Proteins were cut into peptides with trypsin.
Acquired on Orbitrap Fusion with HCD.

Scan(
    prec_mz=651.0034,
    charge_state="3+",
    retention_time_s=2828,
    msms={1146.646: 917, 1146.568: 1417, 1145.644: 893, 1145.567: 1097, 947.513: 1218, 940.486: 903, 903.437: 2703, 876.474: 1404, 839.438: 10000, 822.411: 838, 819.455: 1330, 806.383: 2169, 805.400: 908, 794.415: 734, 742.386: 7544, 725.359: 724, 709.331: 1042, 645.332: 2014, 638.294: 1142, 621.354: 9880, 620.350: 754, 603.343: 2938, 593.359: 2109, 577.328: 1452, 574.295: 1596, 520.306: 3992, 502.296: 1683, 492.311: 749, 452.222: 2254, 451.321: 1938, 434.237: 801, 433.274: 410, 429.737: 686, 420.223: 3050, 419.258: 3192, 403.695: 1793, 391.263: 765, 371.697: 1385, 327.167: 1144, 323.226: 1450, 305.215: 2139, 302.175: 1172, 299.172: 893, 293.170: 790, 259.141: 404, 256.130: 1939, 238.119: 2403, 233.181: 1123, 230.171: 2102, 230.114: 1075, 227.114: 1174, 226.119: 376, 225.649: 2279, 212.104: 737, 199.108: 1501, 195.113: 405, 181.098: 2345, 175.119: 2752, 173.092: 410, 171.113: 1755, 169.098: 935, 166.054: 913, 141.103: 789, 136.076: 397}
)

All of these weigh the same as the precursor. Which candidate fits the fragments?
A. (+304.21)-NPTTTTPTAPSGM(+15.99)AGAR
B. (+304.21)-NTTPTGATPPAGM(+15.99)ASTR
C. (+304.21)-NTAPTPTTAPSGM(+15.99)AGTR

Choose B, (+304.21)-NTTPTGATPPAGM(+15.99)ASTR. The counts of b and y ions that match are 3 for A, 14 for B and 3 for C.

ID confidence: 0.99
Peak identities: 839.438 is y9-CH4SO | 621.354 is b3 | 742.386 is y8-CH4SO | 520.306 is b2 | 419.258 is b1 | 420.223 is y9-CH4SO^2+ | 603.343 is b3-H2O | 175.119 is y1 | 903.437 is y9 | 238.119 is int(PTG-H2O) | 181.098 is int(TP-H2O) | 452.222 is y9^2+ | 806.383 is y8 | 305.215 is cleaved tag | 593.359 is a3 | 645.332 is parent-NH3^3+ | 256.130 is int(PTG) | 403.695 is y8^2+ | 171.113 is int(TP-CO) | 502.296 is b2-H2O | 574.295 is y6-CH4SO | 199.108 is int(TP) | 876.474 is b6 | 371.697 is y8-CH4SO^2+ | 819.455 is b5 | 947.513 is b7 | 327.167 is int(PTGA) | 638.294 is y6 | 230.114 is int(TGA) | 709.331 is y7 | 169.098 is int(PA) | 940.486 is y10-CH4SO | 434.237 is y4 | 141.103 is int(PA-CO) | 391.263 is a1 | 492.311 is a2 | 212.104 is int(TGA-H2O) | 173.092 is int(AT) | 195.113 is int(PP) | 259.141 is y2-NH3 | 226.119 is int(PAG)